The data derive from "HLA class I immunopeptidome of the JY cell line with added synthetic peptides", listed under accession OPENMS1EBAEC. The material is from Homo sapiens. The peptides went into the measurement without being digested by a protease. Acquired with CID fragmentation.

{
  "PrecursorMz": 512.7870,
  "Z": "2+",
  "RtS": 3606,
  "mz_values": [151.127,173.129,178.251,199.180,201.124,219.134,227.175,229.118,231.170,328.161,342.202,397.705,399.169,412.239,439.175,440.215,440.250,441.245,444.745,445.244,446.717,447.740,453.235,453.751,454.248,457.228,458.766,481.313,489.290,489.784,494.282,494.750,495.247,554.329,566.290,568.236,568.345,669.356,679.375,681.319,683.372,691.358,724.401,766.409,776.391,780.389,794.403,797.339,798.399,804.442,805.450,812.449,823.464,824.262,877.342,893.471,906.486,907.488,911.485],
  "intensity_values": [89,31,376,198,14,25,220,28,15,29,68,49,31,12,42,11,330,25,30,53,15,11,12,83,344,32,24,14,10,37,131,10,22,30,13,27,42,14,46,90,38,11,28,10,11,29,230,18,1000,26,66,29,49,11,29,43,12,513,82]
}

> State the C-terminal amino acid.
V = valine.

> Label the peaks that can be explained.
| m/z | ion |
|---|---|
| 231.170 | y2 +LV |
| 481.313 | y4 +HL |
| 568.345 | y5 +S |
| 683.372 | y6 +D |
| 798.399 | y7 +D |
| 911.485 | y8 +L |
| 227.175 | b2 +IL |
| 342.202 | b3 +D |
| 457.228 | b4 +D |
| 681.319 | b6 +SH |
| 794.403 | b7 +L |
| 397.705 | b7++ |
| 907.488 | b8 +L |
| 454.248 | b8++ |
| 780.389 | y7-H2O |
| 893.471 | y8-H2O |
| 776.391 | b7-H2O |
| 445.244 | b8-H2O++ |
| 199.180 | a2 |
| 766.409 | a7 |
| 201.124 | int. LD-CO |
| 229.118 | int. LD |

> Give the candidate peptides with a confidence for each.
ILDDSHLLV
P(correct): 99%
Further peaks fit a co-eluting peptide: QLIDIIHTA/2 at m/z 512.30, with y3 328.161, y4 441.245, y5 554.329, y6 669.356